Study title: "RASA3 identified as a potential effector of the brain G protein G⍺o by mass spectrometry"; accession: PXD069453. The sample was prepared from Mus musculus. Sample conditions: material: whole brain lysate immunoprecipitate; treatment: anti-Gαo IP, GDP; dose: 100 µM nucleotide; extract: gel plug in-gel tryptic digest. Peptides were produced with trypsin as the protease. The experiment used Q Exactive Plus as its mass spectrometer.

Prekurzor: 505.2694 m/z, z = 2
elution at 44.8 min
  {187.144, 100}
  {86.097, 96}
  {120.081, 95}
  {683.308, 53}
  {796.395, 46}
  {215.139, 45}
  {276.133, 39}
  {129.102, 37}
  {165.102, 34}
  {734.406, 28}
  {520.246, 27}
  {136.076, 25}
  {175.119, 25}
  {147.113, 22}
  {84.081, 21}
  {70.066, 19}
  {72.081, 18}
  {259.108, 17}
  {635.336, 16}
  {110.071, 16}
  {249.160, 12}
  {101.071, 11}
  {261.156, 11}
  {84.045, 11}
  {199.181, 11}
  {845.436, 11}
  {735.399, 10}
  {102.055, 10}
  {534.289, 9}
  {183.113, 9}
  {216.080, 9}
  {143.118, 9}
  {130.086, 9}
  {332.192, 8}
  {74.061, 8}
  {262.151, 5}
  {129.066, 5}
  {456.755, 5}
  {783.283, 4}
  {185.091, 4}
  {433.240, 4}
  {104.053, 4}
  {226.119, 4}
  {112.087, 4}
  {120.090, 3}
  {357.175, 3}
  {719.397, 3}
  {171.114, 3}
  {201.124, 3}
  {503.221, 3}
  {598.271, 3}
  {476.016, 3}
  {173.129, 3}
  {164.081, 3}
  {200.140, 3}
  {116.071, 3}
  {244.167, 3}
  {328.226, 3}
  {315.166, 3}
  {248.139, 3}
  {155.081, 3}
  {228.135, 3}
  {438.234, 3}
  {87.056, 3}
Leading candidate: FQVTTTANK, probability 0.99
Molecular formula: C44H72N12O15 | Precursor mass error: +0.2 ppm | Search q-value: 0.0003 | Protein: Serine/threonine-protein kinase WNK1 (Wnk1, P83741) | Residues: 1941-1949 | Taxon: Mus musculus | Order not fixed by the main ion series: F1-Q2
Fragment ions: [(72.081, "immonium V"), (74.061, "immonium T"), (84.045, "immonium Q-NH3"), (84.081, "immonium K-NH3"), (87.056, "immonium N"), (101.071, "immonium Q"), (120.081, "immonium F"), (129.102, "y1-H2O"), (130.086, "y1-NH3"), (147.113, "y1"), (248.139, "a2"), (259.108, "b2-NH3"), (261.156, "y2"), (276.133, "b2"), (315.166, "y3-NH3"), (332.192, "y3"), (433.240, "y4"), (534.289, "y5"), (635.336, "y6"), (734.406, "y7"), (845.436, "y8-NH3")]